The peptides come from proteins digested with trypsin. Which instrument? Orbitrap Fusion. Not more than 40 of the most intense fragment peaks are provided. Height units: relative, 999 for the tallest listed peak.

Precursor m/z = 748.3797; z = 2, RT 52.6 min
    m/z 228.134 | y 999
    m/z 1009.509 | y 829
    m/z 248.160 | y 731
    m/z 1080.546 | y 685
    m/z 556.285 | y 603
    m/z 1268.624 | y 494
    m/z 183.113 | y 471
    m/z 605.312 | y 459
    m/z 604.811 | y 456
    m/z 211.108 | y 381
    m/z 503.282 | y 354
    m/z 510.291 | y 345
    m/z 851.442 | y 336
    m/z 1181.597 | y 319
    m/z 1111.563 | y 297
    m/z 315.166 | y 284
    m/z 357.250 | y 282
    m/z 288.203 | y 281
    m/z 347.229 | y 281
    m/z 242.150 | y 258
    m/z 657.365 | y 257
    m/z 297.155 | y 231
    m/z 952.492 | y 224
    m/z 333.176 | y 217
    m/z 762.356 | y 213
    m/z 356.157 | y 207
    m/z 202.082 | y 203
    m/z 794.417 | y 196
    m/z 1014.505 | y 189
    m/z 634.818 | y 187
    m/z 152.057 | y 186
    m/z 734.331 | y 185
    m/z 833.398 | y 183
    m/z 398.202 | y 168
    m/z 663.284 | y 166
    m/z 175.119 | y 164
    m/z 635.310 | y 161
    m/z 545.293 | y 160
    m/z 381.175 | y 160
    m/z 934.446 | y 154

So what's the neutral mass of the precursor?
Subtract 1.00728 from the m/z and multiply the result by 2: 1494.745 Da.

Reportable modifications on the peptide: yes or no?
Modifications to report: none.

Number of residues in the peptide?
14 amino acid residues.

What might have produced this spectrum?
LNSTAGTGHFYVTK
Estimated confidence: almost certain, 99%

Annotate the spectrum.
202.082 internal NS, 211.108 b2-NH3, 228.134 b2, 248.160 y2, 297.155 b3-H2O, 315.166 b3, 347.229 y3, 398.202 b4-H2O, 510.291 y4, 634.818 y12++, 657.365 y5, 794.417 y6, 851.442 y7, 952.492 y8, 1009.509 y9, 1080.546 y10, 1181.597 y11, 1268.624 y12

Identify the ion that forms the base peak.
You are looking at b2 at m/z 228.134, which corresponds to the first 2 residues (LN), charge 1+.

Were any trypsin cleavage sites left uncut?
None were missed.

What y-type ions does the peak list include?
y2, y3, y4, y5, y6, y7, y8, y9, y10, y11 and y12.

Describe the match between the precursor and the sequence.
Taking 748.3806 as the calculated m/z, the error equals -1.2 ppm.